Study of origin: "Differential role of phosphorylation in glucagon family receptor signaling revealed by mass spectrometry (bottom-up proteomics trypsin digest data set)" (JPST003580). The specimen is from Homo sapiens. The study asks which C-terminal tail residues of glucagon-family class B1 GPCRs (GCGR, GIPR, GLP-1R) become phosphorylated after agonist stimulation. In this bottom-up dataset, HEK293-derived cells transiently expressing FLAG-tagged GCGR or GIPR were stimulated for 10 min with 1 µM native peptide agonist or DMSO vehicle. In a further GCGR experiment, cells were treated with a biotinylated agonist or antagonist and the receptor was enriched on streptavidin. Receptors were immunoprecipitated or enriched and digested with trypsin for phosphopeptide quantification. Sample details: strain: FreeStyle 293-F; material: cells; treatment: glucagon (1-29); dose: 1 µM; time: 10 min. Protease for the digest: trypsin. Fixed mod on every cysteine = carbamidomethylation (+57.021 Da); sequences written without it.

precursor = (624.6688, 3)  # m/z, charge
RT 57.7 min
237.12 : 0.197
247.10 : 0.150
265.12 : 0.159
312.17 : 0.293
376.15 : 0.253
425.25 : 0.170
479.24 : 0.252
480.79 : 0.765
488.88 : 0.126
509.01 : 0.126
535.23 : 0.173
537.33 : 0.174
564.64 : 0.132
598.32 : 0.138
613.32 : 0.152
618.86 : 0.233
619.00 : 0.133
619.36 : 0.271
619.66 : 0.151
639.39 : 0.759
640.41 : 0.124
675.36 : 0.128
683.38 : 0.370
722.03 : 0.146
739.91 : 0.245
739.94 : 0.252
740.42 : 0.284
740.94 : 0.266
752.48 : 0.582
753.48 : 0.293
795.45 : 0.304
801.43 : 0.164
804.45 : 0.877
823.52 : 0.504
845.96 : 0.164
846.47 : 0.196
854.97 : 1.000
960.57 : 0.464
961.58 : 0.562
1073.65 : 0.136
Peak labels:
  312.17 y2 +HR
  639.39 y5 +TLL
  752.48 y6 +L
  823.52 y7 +A
  960.57 y8 +H
  480.79 y8++
  1073.65 y9 +I
  537.33 y9++
  618.86 y10++ +Y
  683.38 y11++ +E
  739.91 y12++ +L
  804.45 y13++ +E
  854.97 y14++ +T
  265.12 b2 +YT
  795.45 y13-H2O++
  845.96 y14-H2O++
  846.47 y14-NH3++
  376.15 b3-H2O
  619.00 precursor-NH3+++
  619.36 y10++ M+1
  740.42 y12++ M+1
  961.58 y8 M+1
Call: YTELEYIHALTLLHR (confident)
Modifications: none; Molecular formula: C87H134N22O24; Bonds covered: 11 of 14; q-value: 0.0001; Protein match: Exocyst complex component 4 (EXOC4, Q96A65); Protein positions: 920-934; Order not shown by the fragments: T11-L13, H14-R15